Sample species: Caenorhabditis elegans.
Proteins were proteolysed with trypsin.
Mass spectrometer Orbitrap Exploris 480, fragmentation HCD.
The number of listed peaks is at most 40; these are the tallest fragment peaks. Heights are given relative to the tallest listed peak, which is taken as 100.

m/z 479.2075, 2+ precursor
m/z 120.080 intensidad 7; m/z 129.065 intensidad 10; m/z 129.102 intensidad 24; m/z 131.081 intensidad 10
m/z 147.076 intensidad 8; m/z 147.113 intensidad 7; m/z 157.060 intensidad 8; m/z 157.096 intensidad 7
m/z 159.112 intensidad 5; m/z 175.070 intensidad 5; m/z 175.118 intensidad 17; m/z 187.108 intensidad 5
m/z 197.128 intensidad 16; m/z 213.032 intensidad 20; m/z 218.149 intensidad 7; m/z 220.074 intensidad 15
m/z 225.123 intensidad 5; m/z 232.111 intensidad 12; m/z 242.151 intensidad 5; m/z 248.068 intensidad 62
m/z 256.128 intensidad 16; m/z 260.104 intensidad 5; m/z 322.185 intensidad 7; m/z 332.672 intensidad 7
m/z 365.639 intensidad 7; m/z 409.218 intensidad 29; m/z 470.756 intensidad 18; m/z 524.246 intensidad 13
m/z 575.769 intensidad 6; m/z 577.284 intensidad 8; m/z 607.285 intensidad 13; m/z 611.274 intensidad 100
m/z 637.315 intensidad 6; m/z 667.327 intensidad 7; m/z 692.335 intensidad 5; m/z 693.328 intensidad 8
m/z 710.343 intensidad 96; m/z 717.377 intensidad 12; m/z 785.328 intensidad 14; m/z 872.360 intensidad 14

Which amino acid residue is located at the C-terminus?
R, that is, arginine.

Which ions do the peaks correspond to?
imm F 120.080
internal-VS-CO 159.112
y1 175.118
internal-VS 187.108
a2 220.074
internal-C[Carbamidomethyl]V-CO 232.111
b2 248.068
internal-C[Carbamidomethyl]V 260.104
y3 409.218
y4 524.246
y5 611.274
y6-H2O 692.335
y6 710.343

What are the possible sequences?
{"SC[Carbamidomethyl]VSDFSR": "very strong, 99%"}

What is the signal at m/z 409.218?
At m/z 409.218 the ion is y3, which denotes the last 3 residues (FSR), charge 1+.

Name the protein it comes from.
Uncharacterized protein F44E2.4 (F44E2.4, P34434), residues 745 to 752.

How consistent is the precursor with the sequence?
The error is -1.8 ppm, given a calculated m/z of 479.2084.